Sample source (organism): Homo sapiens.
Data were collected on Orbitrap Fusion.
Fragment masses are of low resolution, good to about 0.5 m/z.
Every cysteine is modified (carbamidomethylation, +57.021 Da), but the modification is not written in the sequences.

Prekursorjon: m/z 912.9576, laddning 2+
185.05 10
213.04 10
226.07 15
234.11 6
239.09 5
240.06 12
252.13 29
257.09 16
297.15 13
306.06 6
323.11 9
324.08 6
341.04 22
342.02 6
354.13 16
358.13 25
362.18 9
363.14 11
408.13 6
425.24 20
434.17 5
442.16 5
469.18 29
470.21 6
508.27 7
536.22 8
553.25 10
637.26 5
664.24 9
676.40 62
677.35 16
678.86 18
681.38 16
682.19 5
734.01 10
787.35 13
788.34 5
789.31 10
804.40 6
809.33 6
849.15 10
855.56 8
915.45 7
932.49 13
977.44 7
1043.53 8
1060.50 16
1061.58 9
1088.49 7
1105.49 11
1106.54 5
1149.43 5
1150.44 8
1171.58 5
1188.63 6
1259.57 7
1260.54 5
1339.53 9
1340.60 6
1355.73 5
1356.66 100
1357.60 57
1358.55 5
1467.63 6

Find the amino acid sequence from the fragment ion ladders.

The precursor appears at m/z 912.9576 with charge 2+; its neutral mass is 1823.901 Da.

From a start of water plus a proton (19.018), the y ions read from the C-terminal end:
y? 252.13: +233.11 = a gap that this step does not resolve
y? 508.27: +256.14 = possibly K/Q + K/Q
y? 676.40: +168.13 = perhaps A + P (order unknown)
y? 804.40: +128.00 = K/Q
y? 932.49: +128.09 = K/Q
y? 1060.50: +128.01 = K/Q
y? 1188.63: +128.13 = K/Q
y? 1259.57: +70.94 = A
y? 1356.66: +97.09 = P
Subtract the last y ion from the whole peptide (MH+): 468.25 = a gap that this step does not resolve

Beginning at a proton (1.007), read the b ions from the N-terminus:
b2 213.04: +212.03 = perhaps D + P, or L/I + V (order unknown)
b3 341.04: +128.00 = K/Q
b4 469.18: +128.14 = K/Q
b6 637.26: +168.08 = perhaps A + P (order unknown)
b? 1149.43: +512.17 = a gap that this step does not resolve

From these steps alone: [gap 212.03](K/Q)(K/Q)PA(K/Q)(K/Q)(K/Q)(K/Q)[gap 168.13][gap 256.14][gap 233.11].

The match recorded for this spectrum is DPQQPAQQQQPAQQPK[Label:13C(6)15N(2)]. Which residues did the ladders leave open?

DP accounts for the 212.03 gap (calc. 212.080).
PA accounts for the 168.13 gap (calc. 168.090).
QQ accounts for the 256.14 gap (calc. 256.117).
PK[Label:13C(6)15N(2)] accounts for the 233.11 gap (calc. 233.162).
Peptide mass: 1823.901 Da (calculated).

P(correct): 99%
Peak labels:
y2 +PK[Label:13C(6)15N(2)]: 252.13
y4 +QQ: 508.27
y6 +PA: 676.40
y7 +Q: 804.40
y8 +Q: 932.49
y9 +Q: 1060.50
y10 +Q: 1188.63
y11 +A: 1259.57
y12 +P: 1356.66
y12 2+: 678.86
y15 2+ +PQQ: 855.56
b2 +DP: 213.04
b3 +Q: 341.04
b4 +Q: 469.18
b6 +PA: 637.26
b10: 1149.43
y2-H2O: 234.11
y3-H2O: 362.18
y3-NH3: 363.14
y7-NH3: 787.35
y8-NH3: 915.45
y9-NH3: 1043.53
y10-NH3: 1171.58
y13-NH3: 1467.63
b3-H2O: 323.11
a2: 185.05
b4 M+1: 470.21
y6 M+1: 677.35
y7-NH3 M+1: 788.34
y9 M+1: 1061.58
y11 M+1: 1260.54
y12 M+1: 1357.60